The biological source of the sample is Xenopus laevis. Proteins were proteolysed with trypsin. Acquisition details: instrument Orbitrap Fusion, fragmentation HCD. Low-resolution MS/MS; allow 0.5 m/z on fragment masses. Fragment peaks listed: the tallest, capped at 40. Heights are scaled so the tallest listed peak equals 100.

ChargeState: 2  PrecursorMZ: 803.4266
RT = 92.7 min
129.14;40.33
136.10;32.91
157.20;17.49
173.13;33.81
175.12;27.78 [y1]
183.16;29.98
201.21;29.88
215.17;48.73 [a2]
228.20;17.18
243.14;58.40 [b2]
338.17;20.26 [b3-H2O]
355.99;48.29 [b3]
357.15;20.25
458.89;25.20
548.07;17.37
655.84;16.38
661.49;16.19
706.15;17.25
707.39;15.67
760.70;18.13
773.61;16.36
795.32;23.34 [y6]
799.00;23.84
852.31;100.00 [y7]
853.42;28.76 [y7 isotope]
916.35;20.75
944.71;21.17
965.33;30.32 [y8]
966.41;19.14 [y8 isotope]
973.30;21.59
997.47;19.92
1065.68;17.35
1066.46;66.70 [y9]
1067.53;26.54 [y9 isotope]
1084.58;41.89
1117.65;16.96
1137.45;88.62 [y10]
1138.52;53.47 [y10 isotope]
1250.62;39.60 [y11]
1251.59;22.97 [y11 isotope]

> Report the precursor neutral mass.
Multiplying (m/z − 1.00728) by 2 gives a neutral mass of 1604.839 Da.

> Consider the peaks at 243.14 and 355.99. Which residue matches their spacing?
Gap: 112.85 | Match: leucine or isoleucine (L/I) | Residue mass: 113.08

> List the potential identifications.
ELLLATIGEQFTDR
Posterior probability: 99%
Alternative assignments: nothing close

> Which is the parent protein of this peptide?
Eukaryotic translation initiation factor 4E type 3-A (eif4e3-a, Q6GR08), residues 135 to 148 (not unique: other genes encoding it, 1).

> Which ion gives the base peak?
mz=852.31; ion=y7; description=the last 7 residues (GEQFTDR), charge 1+